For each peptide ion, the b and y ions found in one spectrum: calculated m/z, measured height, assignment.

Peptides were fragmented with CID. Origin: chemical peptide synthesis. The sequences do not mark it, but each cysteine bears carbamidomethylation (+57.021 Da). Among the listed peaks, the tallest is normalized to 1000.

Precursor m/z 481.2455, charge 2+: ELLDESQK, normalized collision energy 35
BEGIN PEAKS
147.113 Th / 70 y1
243.134 Th / 80 b2
275.171 Th / 40 y2
356.218 Th / 20 b3
360.182 Th / 530 y6++
362.203 Th / 460 y3
471.245 Th / 20 b4
491.246 Th / 530 y4
606.273 Th / 1000 y5
719.357 Th / 340 y6
END PEAKS

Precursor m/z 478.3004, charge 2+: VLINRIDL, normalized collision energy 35
BEGIN PEAKS
213.160 Th / 410 b2
247.129 Th / 170 y2
326.244 Th / 70 b3
355.240 Th / 20 b6++
360.213 Th / 40 y3
372.224 Th / 140 y6++
412.753 Th / 290 b7++
428.766 Th / 50 y7++
440.287 Th / 30 b4
516.314 Th / 30 y4
596.388 Th / 50 b5
630.357 Th / 280 y5
709.472 Th / 280 b6
743.441 Th / 1000 y6
824.499 Th / 110 b7
856.525 Th / 40 y7
END PEAKS

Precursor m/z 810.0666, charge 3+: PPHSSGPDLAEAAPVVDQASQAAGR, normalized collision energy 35
BEGIN PEAKS
232.140 Th / 40 y2
303.178 Th / 50 y3
374.215 Th / 140 y4
444.714 Th / 20 b9++
480.233 Th / 50 b10++
502.273 Th / 80 y5
544.754 Th / 140 b11++
551.286 Th / 20 y11++
580.273 Th / 650 b12++
589.305 Th / 210 y6
599.812 Th / 580 y12++
615.791 Th / 550 b13++
635.331 Th / 70 y13++
660.342 Th / 90 y7
664.318 Th / 80 b14++
670.849 Th / 10 y14++
713.852 Th / 150 b15++
735.371 Th / 20 y15++
763.386 Th / 220 b16++
775.337 Th / 30 b8
788.401 Th / 60 y8
820.899 Th / 10 b17++
884.945 Th / 130 y18++
888.421 Th / 30 b9
903.428 Th / 160 y9
920.447 Th / 370 b19++
959.458 Th / 20 b10
963.963 Th / 150 b20++
1002.496 Th / 110 y10
1027.993 Th / 520 b21++
1049.014 Th / 10 y22++
1063.511 Th / 280 b22++
1088.501 Th / 20 b11
1099.030 Th / 1000 b23++
1101.565 Th / 20 y11
1127.540 Th / 90 b24++
1159.538 Th / 40 b12
1198.617 Th / 490 y12
1230.575 Th / 300 b13
1269.655 Th / 30 y13
END PEAKS

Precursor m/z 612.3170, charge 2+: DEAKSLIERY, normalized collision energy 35
BEGIN PEAKS
245.077 Th / 110 b2
316.114 Th / 50 b3
338.182 Th / 90 y2
444.209 Th / 30 b4
454.764 Th / 170 y7++
467.225 Th / 130 y3
490.282 Th / 610 y8++
521.780 Th / 220 b9++
531.241 Th / 210 b5
554.803 Th / 240 y9++
580.309 Th / 220 y4
644.325 Th / 30 b6
693.393 Th / 300 y5
757.409 Th / 30 b7
780.425 Th / 1000 y6
886.452 Th / 20 b8
908.520 Th / 110 y7
979.557 Th / 60 y8
END PEAKS

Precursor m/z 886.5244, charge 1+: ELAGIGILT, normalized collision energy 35
BEGIN PEAKS
371.193 Th / 20 b4
484.277 Th / 90 b5
516.339 Th / 20 y5
541.298 Th / 140 b6
573.361 Th / 80 y6
644.398 Th / 130 y7
654.382 Th / 700 b7
767.466 Th / 1000 b8
END PEAKS

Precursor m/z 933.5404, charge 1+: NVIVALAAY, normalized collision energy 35
BEGIN PEAKS
497.308 Th / 30 b5
607.345 Th / 20 y6
610.392 Th / 100 b6
681.429 Th / 310 b7
752.466 Th / 1000 b8
END PEAKS

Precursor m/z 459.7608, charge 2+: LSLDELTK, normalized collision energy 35
BEGIN PEAKS
147.113 Th / 10 y1
201.123 Th / 270 b2
248.160 Th / 30 y2
359.703 Th / 70 y6++
361.245 Th / 20 y3
403.219 Th / 20 y7++
429.234 Th / 30 b4
490.287 Th / 60 y4
605.314 Th / 270 y5
671.361 Th / 20 b6
718.398 Th / 1000 y6
772.409 Th / 20 b7
805.430 Th / 340 y7
END PEAKS

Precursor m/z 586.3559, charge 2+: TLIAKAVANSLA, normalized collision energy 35
BEGIN PEAKS
203.139 Th / 40 y2
215.139 Th / 30 b2
290.171 Th / 20 y3
299.700 Th / 20 b6++
328.223 Th / 20 b3
384.753 Th / 50 b8++
387.229 Th / 10 y8++
399.260 Th / 60 b4
404.214 Th / 90 y4
422.748 Th / 20 y9++
441.774 Th / 20 b9++
475.251 Th / 150 y5
479.290 Th / 70 y10++
485.290 Th / 170 b10++
527.355 Th / 410 b5
535.832 Th / 30 y11++
541.832 Th / 1000 b11++
574.320 Th / 130 y6
598.392 Th / 40 b6
645.357 Th / 60 y7
697.461 Th / 180 b7
768.498 Th / 170 b8
773.452 Th / 30 y8
844.489 Th / 50 y9
882.541 Th / 70 b9
957.573 Th / 60 y10
969.573 Th / 120 b10
END PEAKS

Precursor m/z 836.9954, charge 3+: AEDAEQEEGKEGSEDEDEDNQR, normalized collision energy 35
BEGIN PEAKS
303.178 Th / 50 y2
316.114 Th / 140 b3
387.151 Th / 80 b4
417.220 Th / 190 y3
453.183 Th / 20 y7++
516.194 Th / 150 b5
532.247 Th / 250 y4
544.231 Th / 80 b10++
575.218 Th / 30 y9++
608.752 Th / 80 b11++
618.734 Th / 80 y10++
637.263 Th / 80 b12++
644.252 Th / 210 b6
647.245 Th / 160 y11++
661.290 Th / 350 y5
680.779 Th / 150 b13++
711.766 Th / 190 y12++
745.300 Th / 200 b14++
773.295 Th / 280 b7
776.317 Th / 810 y6
802.813 Th / 470 b15++
804.324 Th / 570 y14++
867.335 Th / 300 b16++
868.846 Th / 600 y15++
902.337 Th / 270 b8
905.360 Th / 260 y7
924.848 Th / 480 b17++
933.367 Th / 590 y16++
959.359 Th / 100 b9
989.369 Th / 740 b18++
997.396 Th / 610 y17++
1020.386 Th / 570 y8
1046.883 Th / 240 b19++
1061.918 Th / 530 y18++
1087.454 Th / 140 b10
1097.436 Th / 320 y19++
1103.904 Th / 180 b20++
1149.429 Th / 160 y9
1154.950 Th / 1000 y20++
1167.934 Th / 200 b21++
1216.496 Th / 120 b11
1219.471 Th / 20 y21++
1236.461 Th / 70 y10
1273.518 Th / 90 b12
1293.483 Th / 90 y11
1360.550 Th / 70 b13
1489.593 Th / 20 b14
1604.619 Th / 20 b15
END PEAKS